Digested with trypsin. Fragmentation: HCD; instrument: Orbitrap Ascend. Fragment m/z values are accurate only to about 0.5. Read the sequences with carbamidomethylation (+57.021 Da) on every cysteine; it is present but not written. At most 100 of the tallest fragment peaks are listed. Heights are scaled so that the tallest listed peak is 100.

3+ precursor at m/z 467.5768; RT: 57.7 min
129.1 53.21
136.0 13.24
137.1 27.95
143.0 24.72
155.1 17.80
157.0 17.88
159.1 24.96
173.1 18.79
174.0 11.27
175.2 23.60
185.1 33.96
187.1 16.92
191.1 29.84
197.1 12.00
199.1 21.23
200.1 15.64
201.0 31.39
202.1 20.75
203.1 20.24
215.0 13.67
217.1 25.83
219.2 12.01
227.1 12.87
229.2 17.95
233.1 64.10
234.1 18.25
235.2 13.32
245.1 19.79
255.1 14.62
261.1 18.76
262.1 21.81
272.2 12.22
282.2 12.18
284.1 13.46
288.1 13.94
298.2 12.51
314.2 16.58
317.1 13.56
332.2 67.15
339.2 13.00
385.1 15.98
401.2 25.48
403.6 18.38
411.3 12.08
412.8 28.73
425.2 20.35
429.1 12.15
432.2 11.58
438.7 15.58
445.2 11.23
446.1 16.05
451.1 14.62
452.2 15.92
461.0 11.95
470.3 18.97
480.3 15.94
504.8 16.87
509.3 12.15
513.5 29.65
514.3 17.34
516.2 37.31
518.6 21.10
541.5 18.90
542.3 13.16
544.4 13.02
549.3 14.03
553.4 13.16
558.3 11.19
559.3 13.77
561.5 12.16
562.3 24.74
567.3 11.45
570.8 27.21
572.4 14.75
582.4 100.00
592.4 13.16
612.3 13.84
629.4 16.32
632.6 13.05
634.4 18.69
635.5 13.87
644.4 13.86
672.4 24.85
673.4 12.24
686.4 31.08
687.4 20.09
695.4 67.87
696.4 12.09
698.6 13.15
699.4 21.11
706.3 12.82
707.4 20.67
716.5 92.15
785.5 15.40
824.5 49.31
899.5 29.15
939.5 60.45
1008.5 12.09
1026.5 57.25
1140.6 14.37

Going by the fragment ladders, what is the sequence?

From precursor m/z 467.5768 and charge 3+, the neutral mass comes to 1399.709 Da.

y series, C-terminal end first, starting from the mass of water plus a proton (19.018):
y 185.1: +166.1 = a gap of unknown composition
y 332.2: +147.1 = F
y 582.4: +250.2 = a gap that may be H + L/I, or S + Y (this step gives no order)
y 695.4: +113.0 = L/I
y 824.5: +129.1 = E
y 939.5: +115.0 = D
y 1026.5: +87.0 = S
y 1140.6: +114.1 = N
Delta mass, final y ion to intact peptide (MH+): 260.1 = a gap that may be E + M, or F + L/I, or L/I + M(+15.99), or P + Y (this step gives no order)

b-ion series, N-terminus onward, starting at 1.007 (a proton):
b2 261.1: +260.1 = a gap that may be E + M, or F + L/I, or L/I + M(+15.99), or P + Y (this step gives no order)
b 706.3: +445.2 = a gap of unknown composition

So far the sequence reads {260.1}NSDEL{250.2}F{166.1}, with masses in place of the unread parts. I and L are not distinguished.

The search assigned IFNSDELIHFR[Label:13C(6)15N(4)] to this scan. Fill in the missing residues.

- IF: calculated 260.152, observed 260.1
- IH: calculated 250.143, observed 250.2
- R[Label:13C(6)15N(4)]: calculated 166.109, observed 166.1
The peptide's calculated mass is 1399.712 Da.

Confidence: confident
Ions assigned:
y1 185.1
a2 233.1
b2 261.1
y2-18 or y7(3+) 314.2
y2 332.2
y6(2+) 412.8
b4-17 445.2
y7(2+) 470.3
b5-18 559.3
y9(2+) 570.8
y4 582.4
y10(2+) 644.4
y5 695.4
y5 13C 696.4
b6 706.3
y6 824.5
y7 939.5
y8 1026.5
y9 1140.6